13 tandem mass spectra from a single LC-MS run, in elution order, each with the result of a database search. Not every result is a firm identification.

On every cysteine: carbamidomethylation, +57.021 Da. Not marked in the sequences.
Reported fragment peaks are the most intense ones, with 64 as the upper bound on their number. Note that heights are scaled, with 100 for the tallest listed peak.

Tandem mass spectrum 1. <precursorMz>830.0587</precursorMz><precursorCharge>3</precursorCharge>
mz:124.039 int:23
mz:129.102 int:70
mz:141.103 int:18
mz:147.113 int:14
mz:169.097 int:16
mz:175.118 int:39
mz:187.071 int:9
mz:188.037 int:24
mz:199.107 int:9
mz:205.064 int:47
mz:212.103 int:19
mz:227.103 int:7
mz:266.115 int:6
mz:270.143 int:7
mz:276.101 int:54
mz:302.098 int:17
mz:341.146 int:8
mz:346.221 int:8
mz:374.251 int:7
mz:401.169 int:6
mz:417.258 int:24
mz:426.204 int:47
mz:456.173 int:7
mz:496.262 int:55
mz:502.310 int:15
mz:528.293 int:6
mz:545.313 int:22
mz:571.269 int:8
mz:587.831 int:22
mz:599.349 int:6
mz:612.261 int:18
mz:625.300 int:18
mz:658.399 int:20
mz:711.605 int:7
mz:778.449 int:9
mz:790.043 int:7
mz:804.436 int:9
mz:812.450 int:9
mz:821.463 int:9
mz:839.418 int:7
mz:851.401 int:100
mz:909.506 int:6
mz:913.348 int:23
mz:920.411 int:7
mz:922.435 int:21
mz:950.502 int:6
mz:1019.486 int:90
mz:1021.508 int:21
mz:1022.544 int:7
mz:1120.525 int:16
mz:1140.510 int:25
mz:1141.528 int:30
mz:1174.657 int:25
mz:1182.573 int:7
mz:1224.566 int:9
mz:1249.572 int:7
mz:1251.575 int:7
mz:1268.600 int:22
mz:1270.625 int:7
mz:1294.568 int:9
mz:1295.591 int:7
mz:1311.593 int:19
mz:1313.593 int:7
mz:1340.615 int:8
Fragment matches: 175.118 y1; 496.262 y4; 625.300 y5; 851.401 y7; 426.204 y7++; 922.435 y8; 1019.486 y9; 1120.525 y10; 1249.572 y11; 839.418 b8; 1140.510 b11; 270.143 int. TPA; 302.098 int. EDG; 341.146 int. PNE; 456.173 int. PNED; 612.261 int. PNEDGV
Best hit: KVPNEDGVGEDVETPAPEEPHSR 0.90
Elemental formula: C104H162N30O41
Precursor error: +1.2 ppm
Bond coverage: 10 of 22
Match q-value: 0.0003
Protein match: CSD domain-containing protein (PHATRDRAFT_47905, B7G5B5)

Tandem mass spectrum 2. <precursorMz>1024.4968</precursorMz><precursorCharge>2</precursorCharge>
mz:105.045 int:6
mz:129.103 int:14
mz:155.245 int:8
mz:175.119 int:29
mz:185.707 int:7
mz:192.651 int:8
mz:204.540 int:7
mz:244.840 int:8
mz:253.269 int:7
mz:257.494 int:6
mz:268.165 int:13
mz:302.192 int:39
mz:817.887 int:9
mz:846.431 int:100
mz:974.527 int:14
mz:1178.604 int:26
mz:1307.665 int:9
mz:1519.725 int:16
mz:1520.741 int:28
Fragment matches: 175.119 y1; 846.431 y8; 974.527 y9; 1178.604 y11; 1307.665 y12; 1519.725 y14; 268.165 b3-H2O; 1520.741 y14 isotope
Best hit: ITAENPDEGFKPTSGSIER 0.90
Elemental formula: C87H138N24O33
Precursor error: -3.3 ppm
Bond coverage: 6 of 18
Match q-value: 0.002
Protein match: Acetyl-coa carboxylase (ACC1, B7G7S4)

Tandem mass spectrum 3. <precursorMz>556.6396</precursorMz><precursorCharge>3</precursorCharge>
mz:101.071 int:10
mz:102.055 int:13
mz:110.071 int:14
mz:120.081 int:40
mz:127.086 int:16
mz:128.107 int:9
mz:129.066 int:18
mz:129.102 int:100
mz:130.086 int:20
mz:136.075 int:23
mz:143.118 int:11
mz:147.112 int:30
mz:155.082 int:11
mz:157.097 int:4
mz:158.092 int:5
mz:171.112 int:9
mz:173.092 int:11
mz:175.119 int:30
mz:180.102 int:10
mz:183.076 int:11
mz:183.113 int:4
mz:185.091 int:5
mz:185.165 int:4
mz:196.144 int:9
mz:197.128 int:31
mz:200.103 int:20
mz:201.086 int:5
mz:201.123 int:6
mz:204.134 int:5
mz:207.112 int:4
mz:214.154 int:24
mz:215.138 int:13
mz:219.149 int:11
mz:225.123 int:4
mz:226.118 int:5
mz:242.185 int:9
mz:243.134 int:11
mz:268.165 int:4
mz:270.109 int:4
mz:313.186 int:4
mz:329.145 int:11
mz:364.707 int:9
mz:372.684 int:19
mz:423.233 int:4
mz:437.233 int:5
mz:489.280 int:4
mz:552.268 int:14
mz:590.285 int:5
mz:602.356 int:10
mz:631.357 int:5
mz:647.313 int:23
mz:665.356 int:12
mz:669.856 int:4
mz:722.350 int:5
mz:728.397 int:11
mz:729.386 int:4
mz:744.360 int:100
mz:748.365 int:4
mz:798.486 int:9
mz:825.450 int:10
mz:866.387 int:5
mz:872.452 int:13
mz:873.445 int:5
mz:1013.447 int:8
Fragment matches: 175.119 y1; 590.285 y6; 647.313 y7; 744.360 y8; 372.684 y8++; 872.452 y9; 313.186 b3; 158.092 y1-NH3; 669.856 y13-NH3++; 225.123 b2-NH3; 423.233 b4-H2O; 552.268 b5-H2O; 665.356 b6-H2O; 101.071 a1; 214.154 a2; 329.145 int. AQE; 102.055 Imm-E
Best hit: QIAQELLKPGGSEAAR 0.90
Elemental formula: C71H122N22O24
Precursor error: -2.0 ppm
Bond coverage: 6 of 15
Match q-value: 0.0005
Protein match: Band 7 domain-containing protein (PTTT1_LOCUS1349, A0A8J9SD25)

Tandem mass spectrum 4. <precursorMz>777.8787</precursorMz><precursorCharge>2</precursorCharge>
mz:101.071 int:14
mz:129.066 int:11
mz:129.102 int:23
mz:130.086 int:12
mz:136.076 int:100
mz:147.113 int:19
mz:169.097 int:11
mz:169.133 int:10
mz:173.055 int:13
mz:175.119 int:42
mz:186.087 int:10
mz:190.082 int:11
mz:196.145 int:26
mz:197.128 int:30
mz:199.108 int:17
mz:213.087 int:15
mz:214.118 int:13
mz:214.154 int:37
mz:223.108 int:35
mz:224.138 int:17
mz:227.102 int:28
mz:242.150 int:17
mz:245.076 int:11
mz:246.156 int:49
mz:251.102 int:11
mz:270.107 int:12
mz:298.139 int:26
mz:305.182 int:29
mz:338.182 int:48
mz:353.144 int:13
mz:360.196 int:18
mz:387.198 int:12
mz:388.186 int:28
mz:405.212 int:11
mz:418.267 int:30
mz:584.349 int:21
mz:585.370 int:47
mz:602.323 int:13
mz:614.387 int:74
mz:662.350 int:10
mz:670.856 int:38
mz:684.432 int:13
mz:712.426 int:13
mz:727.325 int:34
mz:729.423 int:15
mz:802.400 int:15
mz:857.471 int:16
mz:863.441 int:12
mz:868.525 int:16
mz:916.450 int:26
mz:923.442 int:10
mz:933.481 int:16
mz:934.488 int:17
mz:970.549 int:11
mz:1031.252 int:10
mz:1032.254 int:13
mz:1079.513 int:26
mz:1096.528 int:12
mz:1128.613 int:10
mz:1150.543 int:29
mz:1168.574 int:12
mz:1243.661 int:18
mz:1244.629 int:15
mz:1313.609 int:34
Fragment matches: 175.119 y1; 360.196 y3; 602.323 y5; 802.400 y7; 916.450 y8; 1079.513 y9; 1150.543 y10; 1313.609 y11; 242.150 b2; 405.212 b3; 224.138 b2-H2O; 387.198 b3-H2O; 388.186 b3-NH3; 101.071 a1; 214.154 a2; 136.076 Imm-Y
Best hit: QLYAYNAEIEQGR 0.99
Elemental formula: C68H103N19O23
Precursor error: -2.9 ppm
Bond coverage: 8 of 12
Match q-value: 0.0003
Protein match: FAD-binding domain-containing protein (PTTT1_LOCUS28407, A0A8J9SBA2)
Looks chimeric with: VNPDGTIQDPVLGTK, 2+, precursor 777.41. Ions: 147.113 y1; 214.118 b2; 305.182 y3; 418.267 y4; 614.387 y6; 857.471 y8; 970.549 y9

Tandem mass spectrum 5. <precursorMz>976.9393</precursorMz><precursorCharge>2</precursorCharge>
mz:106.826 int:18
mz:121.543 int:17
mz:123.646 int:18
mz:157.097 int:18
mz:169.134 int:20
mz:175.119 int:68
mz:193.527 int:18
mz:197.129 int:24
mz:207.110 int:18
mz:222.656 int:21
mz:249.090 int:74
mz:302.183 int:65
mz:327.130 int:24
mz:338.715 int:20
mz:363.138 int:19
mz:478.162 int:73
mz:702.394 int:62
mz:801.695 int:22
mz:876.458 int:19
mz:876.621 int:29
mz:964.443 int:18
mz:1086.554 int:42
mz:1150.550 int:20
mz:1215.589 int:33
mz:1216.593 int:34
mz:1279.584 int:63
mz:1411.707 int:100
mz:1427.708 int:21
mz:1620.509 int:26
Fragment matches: 175.119 y1; 702.394 y7; 964.443 y9; 1150.550 y11; 1279.584 y12; 249.090 b2; 363.138 b3; 478.162 b4; 1086.554 y11-CH4SO; 327.130 int. NDP
Best hit: TM(+15.99)NDPVESVM(+15.99)DSNAAALR 0.90
Elemental formula: C77H129N23O32S2
Precursor error: +1.3 ppm
Bond coverage: 8 of 17
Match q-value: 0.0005
Protein match: Uncharacterized protein (PTTT1_LOCUS10866, A0A8J9X0C9)

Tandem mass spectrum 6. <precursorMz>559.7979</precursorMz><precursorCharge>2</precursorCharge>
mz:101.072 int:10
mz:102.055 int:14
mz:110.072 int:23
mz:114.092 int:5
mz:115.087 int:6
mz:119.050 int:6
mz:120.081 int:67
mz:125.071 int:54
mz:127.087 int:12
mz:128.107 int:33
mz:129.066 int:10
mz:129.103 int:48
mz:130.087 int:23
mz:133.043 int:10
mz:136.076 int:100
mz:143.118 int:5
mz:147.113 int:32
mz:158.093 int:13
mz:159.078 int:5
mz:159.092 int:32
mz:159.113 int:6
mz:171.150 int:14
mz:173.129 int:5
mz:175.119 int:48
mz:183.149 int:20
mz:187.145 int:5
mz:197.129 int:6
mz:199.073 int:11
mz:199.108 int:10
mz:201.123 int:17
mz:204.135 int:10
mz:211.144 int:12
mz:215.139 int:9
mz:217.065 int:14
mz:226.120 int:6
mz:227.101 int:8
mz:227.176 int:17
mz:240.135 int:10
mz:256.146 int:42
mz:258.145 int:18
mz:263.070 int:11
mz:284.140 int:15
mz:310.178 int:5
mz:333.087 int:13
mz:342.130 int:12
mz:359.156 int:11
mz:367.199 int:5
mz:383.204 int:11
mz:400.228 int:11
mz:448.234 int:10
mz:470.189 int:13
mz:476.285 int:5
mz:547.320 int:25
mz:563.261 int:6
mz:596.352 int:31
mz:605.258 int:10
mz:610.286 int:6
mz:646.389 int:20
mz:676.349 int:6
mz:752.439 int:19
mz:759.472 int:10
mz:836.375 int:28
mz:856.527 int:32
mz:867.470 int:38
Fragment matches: 175.119 y1; 476.285 y4; 547.320 y5; 646.389 y6; 759.472 y7; 856.527 y8; 263.070 b2; 158.093 y1-NH3; 199.073 b2-CH4SO
Best hit: M(+15.99)DPLVASLTR 0.90
Elemental formula: C47H83N13O16S
Precursor error: +1.0 ppm
Bond coverage: 6 of 9
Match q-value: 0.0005
Protein match: Uncharacterized protein (PHATRDRAFT_33952, B7FUB6)

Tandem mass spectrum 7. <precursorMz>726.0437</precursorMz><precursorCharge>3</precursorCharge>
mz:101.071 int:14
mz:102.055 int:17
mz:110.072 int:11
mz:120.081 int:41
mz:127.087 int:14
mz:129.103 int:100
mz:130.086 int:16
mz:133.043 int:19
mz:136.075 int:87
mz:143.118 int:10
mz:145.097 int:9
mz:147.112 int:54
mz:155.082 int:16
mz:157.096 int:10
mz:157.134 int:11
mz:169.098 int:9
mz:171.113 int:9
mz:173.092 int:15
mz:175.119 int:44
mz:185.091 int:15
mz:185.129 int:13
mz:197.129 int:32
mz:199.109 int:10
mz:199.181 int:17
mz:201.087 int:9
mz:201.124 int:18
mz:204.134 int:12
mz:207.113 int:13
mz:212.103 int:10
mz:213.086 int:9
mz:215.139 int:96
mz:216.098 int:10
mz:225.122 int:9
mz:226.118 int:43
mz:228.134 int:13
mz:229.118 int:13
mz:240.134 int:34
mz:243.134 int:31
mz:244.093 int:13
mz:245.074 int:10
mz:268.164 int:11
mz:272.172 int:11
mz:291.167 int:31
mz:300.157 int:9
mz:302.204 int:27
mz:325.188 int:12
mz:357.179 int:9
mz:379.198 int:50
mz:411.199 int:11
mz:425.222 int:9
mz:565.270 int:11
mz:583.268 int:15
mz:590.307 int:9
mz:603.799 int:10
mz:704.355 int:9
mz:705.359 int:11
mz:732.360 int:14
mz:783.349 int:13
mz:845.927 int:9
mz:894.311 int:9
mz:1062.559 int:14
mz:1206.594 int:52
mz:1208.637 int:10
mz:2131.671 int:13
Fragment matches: 147.112 y1; 204.134 y2; 291.167 y3; 583.268 y5; 783.349 y7; 1206.594 y11; 603.799 y11++; 732.360 y13++; 845.927 y15++; 243.134 b2; 129.103 y1-H2O; 130.086 y1-NH3; 565.270 y5-H2O; 225.122 b2-H2O; 102.055 a1; 215.139 a2; 325.188 int. PQV; 101.071 Imm-Q; 136.075 Imm-Y
Best hit: ELATAINEKPQVVAEYESGK 0.90
Elemental formula: C95H154N24O34
Precursor error: +1.5 ppm
Bond coverage: 9 of 19
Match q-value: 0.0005
Protein match: HTH cro/C1-type domain-containing protein (PHATRDRAFT_14374, B7G4K1)

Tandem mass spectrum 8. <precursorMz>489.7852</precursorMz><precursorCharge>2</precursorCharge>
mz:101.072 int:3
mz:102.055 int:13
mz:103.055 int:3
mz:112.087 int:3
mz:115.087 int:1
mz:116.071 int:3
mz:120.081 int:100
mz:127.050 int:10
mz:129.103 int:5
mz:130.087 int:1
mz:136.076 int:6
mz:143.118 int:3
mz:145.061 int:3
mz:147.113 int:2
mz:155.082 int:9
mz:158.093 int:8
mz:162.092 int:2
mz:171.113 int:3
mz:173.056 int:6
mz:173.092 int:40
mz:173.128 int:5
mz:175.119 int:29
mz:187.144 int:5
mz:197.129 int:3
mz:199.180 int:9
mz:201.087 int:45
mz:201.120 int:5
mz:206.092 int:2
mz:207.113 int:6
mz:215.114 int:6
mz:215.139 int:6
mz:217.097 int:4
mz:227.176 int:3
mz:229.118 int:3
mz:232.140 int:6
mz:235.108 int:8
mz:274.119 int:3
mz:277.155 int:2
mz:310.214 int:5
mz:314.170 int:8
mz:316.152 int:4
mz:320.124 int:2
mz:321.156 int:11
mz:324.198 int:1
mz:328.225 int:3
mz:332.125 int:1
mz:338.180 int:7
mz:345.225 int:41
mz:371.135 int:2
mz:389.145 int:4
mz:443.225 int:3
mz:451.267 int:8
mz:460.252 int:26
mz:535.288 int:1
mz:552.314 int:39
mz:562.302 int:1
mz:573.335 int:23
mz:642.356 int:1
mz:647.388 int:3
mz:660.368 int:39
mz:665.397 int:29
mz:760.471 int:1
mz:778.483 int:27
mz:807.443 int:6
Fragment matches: 175.119 y1; 338.180 y2; 451.267 y3; 552.314 y4; 665.397 y5; 778.483 y6; 201.087 b2; 314.170 b3; 158.093 y1-NH3; 321.156 y2-NH3; 535.288 y4-NH3; 647.388 y5-H2O; 324.198 y5-H2O++; 760.471 y6-H2O; 173.092 a2; 310.214 int. LLT-H2O; 328.225 int. LLT; 102.055 Imm-E; 112.087 Imm-R-NH3; 136.076 Imm-Y
Best hit: AELLTIYR 0.99
Elemental formula: C45H75N11O13
Precursor error: +1.3 ppm
Bond coverage: 6 of 7
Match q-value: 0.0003
Protein match: phosphoenolpyruvate carboxylase (ptpepc2, F1SXA2)
Looks chimeric with: GDFSIDLGR, 2+, precursor 490.24. Ions: 173.056 b2; 232.140 y2; 320.124 b3; 345.225 y3; 460.252 y4; 573.335 y5; 660.368 y6

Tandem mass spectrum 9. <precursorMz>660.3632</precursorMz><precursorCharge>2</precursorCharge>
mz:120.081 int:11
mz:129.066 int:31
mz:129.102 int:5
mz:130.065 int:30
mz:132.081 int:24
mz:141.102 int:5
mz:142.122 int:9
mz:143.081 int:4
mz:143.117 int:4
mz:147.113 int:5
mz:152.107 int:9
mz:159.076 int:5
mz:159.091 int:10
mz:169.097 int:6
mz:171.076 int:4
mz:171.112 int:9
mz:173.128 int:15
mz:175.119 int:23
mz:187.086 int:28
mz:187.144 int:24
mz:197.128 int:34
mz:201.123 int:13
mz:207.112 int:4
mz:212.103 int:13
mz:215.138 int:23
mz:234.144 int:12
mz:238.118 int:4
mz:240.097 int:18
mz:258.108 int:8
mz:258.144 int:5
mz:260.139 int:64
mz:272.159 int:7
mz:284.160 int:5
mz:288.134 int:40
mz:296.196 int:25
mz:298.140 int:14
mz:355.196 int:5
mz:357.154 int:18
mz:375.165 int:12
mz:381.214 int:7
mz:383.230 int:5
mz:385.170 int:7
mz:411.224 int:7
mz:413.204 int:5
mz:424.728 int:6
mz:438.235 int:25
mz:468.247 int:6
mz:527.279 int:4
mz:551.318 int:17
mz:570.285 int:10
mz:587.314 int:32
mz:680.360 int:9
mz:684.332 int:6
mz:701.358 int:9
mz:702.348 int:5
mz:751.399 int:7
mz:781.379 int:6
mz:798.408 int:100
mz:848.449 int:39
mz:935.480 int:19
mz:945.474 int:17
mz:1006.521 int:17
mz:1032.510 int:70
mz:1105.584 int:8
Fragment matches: 147.113 y1; 234.144 y2; 381.214 y3; 438.235 y4; 551.318 y5; 680.360 y6; 751.399 y7; 848.449 y8; 424.728 y8++; 935.480 y9; 468.247 y9++; 1006.521 y10; 1105.584 y11; 215.138 b2; 129.102 y1-H2O; 197.128 b2-H2O; 296.196 b3-H2O; 187.144 a2; 258.144 int. VAS; 272.159 int. TVA; 298.140 int. PAE; 355.196 int. VASP; 385.170 int. SPAE; 411.224 int. PAEL; 120.081 Imm-F
Best hit: LTVASPAELGFSK 0.99
Elemental formula: C60H98N14O19
Precursor error: -1.1 ppm
Bond coverage: 11 of 12
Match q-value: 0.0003
Protein match: Large ribosomal subunit protein eL22 (PTTT1_LOCUS20354, A0A8J9S5Z7)

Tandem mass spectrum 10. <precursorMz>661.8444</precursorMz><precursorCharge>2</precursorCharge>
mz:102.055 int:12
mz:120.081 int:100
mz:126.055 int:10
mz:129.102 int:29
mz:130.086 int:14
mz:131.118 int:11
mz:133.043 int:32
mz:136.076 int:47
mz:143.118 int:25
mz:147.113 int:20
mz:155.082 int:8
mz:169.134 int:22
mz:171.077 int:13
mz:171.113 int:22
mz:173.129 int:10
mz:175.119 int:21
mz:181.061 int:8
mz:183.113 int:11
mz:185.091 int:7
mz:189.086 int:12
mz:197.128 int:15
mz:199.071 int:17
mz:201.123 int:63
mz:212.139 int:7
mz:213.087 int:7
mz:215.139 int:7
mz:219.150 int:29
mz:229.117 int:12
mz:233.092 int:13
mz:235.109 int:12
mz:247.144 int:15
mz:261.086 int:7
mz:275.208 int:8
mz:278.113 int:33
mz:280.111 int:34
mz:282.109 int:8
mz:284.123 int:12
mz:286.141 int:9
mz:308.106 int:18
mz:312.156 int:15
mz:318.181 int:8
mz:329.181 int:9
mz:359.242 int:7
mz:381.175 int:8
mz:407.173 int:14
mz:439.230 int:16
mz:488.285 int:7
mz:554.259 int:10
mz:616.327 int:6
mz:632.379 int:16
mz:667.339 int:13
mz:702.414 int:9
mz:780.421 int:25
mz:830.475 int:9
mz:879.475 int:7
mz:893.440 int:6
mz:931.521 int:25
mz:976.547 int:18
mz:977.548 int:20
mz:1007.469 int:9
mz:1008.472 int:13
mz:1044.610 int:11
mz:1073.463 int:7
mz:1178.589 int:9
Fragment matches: 147.113 y1; 632.379 y6; 129.102 y1-H2O; 130.086 y1-NH3; 102.055 Imm-E; 120.081 Imm-F
Best hit: FPGELM(+15.99)PGLAFK 0.60

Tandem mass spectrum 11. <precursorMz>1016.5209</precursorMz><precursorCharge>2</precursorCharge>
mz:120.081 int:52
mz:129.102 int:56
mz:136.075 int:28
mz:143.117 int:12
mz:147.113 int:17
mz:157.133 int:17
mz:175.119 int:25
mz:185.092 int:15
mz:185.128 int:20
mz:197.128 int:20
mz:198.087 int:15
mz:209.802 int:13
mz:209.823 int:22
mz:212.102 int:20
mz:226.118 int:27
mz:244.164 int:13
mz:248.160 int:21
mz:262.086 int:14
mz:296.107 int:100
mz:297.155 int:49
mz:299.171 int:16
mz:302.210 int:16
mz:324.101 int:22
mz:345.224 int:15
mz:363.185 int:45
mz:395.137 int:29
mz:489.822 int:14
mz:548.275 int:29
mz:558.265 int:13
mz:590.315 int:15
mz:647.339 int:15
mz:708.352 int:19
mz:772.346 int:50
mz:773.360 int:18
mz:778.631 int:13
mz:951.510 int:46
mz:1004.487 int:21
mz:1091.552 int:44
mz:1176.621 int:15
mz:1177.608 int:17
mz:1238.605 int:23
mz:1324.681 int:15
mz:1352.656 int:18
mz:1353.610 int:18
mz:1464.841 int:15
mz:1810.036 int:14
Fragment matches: 147.113 y1; 248.160 y2; 363.185 y3; 590.315 y5; 1176.621 y11; 185.128 b2; 299.171 b3; 129.102 y1-H2O; 951.510 b9-H2O; 157.133 a2; 297.155 int. PQA; 558.265 int. PQANF; 120.081 Imm-F
Best hit: AINPQANFLEATATNIDTK 0.90
Elemental formula: C88H142N24O31
Precursor error: -0.0 ppm
Bond coverage: 7 of 18
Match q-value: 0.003
Protein match: NADH:ubiquinone reductase (non-electrogenic) (PTTT1_LOCUS53510, A0A8J9TFD5)

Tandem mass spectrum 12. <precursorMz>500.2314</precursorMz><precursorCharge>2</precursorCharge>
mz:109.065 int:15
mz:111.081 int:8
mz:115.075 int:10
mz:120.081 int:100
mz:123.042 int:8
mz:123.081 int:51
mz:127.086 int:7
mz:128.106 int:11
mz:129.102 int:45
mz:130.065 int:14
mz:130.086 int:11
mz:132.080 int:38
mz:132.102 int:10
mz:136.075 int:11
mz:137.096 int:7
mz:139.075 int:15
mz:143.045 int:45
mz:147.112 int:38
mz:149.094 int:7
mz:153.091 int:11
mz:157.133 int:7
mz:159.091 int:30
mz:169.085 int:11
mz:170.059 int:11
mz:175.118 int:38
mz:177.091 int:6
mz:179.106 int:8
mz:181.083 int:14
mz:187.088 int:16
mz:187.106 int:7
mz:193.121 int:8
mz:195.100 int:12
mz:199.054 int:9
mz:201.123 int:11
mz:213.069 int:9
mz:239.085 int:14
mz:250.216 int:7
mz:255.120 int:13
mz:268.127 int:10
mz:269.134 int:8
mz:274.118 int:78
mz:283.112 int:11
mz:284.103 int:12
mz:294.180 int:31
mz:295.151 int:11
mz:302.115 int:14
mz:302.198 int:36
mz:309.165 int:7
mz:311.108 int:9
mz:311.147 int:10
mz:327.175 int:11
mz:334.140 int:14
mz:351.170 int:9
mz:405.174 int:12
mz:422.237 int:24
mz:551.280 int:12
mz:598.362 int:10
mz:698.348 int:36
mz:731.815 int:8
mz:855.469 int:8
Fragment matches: 147.112 y1; 294.180 y2; 422.237 y4; 551.280 y5; 698.348 y6; 302.115 b2; 129.102 y1-H2O; 130.086 y1-NH3; 284.103 b2-H2O; 274.118 a2; 334.140 int. FEG; 405.174 int. FEGA; 120.081 Imm-F; 159.091 Imm-W
Best hit: DWFEGAFK 0.99
Elemental formula: C49H62N10O13
Precursor error: -1.5 ppm
Bond coverage: 5 of 7
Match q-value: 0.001
Protein match: E1 ubiquitin-activating enzyme (hUba1, B7G3Z1)

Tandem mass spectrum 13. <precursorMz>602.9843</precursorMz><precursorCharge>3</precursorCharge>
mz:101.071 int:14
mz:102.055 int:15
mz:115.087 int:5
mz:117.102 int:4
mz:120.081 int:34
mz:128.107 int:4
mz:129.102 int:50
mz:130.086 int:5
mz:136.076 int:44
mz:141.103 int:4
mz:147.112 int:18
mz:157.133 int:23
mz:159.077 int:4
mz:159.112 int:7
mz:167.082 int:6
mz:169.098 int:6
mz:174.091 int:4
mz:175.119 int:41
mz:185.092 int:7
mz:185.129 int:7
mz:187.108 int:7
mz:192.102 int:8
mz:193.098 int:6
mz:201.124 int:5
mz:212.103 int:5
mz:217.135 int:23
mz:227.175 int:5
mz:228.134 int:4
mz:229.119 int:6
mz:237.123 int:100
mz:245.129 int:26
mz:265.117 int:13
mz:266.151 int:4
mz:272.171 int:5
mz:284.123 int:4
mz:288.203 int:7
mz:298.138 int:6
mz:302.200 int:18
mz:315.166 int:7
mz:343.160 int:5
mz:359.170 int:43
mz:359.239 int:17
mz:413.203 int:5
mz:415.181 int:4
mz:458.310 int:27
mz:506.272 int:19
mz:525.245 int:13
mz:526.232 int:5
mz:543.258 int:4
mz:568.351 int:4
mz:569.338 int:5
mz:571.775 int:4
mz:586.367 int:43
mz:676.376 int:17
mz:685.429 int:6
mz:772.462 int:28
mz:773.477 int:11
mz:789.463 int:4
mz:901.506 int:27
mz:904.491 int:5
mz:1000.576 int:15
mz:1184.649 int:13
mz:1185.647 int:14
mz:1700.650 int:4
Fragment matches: 175.119 y1; 288.203 y2; 359.239 y3; 458.310 y4; 586.367 y5; 685.429 y6; 772.462 y7; 901.506 y8; 1000.576 y9; 1184.649 y11; 265.117 b2; 569.338 y5-NH3; 237.123 a2; 157.133 int. AL-CO; 159.112 int. SV-CO; 167.082 int. PS-H2O; 169.098 int. SV-H2O; 185.092 int. PS; 185.129 int. AL; 187.108 int. SV; 201.124 int. VE-CO; 212.103 int. NP; 217.135 int. PF-CO; 228.134 int. VQ; 229.119 int. VE; 245.129 int. PF; 315.166 int. SVQ; 359.170 int. PFN; 413.203 int. PSVE; 543.258 int. PFNPS; 101.071 Imm-Q; 102.055 Imm-E; 120.081 Imm-F; 136.076 Imm-Y; 1185.647 y11 isotope
Best hit: TYPFNPSVESVQVALR 0.99
Elemental formula: C82H127N21O25
Precursor error: -0.1 ppm
Bond coverage: 11 of 15
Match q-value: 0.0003
Protein match: Uncharacterized protein (PTTT1_LOCUS37578, A0A8J9SBM9)

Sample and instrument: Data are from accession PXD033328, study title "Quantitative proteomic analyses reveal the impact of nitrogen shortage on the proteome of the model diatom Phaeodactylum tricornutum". The sample was prepared from Phaeodactylum tricornutum. Sample details: strain: Pt1 CCMP2561; material: cells; time: 7 days. The digestion used trypsin. Measured on Q Exactive HF (HCD).